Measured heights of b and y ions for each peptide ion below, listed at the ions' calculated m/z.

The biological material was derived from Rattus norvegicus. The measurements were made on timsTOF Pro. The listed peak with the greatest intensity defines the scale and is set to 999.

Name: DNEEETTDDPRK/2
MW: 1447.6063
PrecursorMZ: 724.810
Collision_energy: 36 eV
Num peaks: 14
230.08 305 b2
359.12 390 b3
400.27 274 y3
488.16 646 b4
515.29 420 y4
617.20 999 b5
630.32 67 y5
718.25 432 b6
731.37 299 y6
832.42 390 y7
961.46 280 y8
1049.35 317 b9
1090.50 299 y9
1219.54 79 y10

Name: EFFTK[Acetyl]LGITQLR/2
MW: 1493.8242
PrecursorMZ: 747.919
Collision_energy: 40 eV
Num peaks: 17
277.12 567 b2
288.20 315 y2
416.26 283 y3
424.19 112 b3
517.31 437 y4
525.23 162 b4
630.39 369 y5
687.41 846 y6
695.34 428 b5
800.50 999 y7
808.42 266 b6
865.45 54 b7
970.60 257 y8
978.53 63 b8
1071.65 211 y9
1079.58 220 b9
1218.72 117 y10

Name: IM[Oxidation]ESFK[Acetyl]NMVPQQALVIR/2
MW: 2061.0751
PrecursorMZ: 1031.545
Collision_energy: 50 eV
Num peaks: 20
261.13 478 b2
288.20 377 y2
387.27 283 y3
390.17 232 b3
477.20 484 b4
500.36 421 y4
571.39 352 y5
624.27 459 b5
699.45 264 y6
794.38 113 b6
827.51 452 y7
908.42 352 b7
924.56 999 y8
1023.63 69 y9
1039.46 308 b8
1138.53 302 b9
1154.67 132 y10
1268.71 339 y11
1363.64 57 b11
1438.82 57 y12

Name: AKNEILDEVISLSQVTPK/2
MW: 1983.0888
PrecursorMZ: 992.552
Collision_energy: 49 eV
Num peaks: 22
244.17 268 y2
345.21 999 y3
443.22 484 b4
444.28 216 y4
556.31 447 b5
572.34 515 y5
659.37 620 y6
669.39 394 b6
772.46 273 y7
784.42 331 b7
859.49 189 y8
913.46 384 b8
972.57 452 y9
1012.53 237 b9
1071.64 284 y10
1125.61 242 b10
1200.68 284 y11
1315.71 252 y12
1325.73 221 b12
1428.79 163 y13
1541.88 216 y14
1639.89 216 b15

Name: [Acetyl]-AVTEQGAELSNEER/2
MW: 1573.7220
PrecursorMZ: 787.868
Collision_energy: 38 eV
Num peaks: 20
213.12 999 b2
304.16 405 y2
314.17 947 b3
433.20 241 y3
443.21 766 b4
547.25 655 y4
571.27 620 b5
628.29 508 b6
634.28 672 y5
699.33 301 b7
747.36 448 y6
828.37 534 b8
876.41 103 y7
941.46 327 b9
947.44 612 y8
1004.46 482 y9
1132.52 491 y10
1142.53 276 b11
1261.57 207 y11
1362.61 396 y12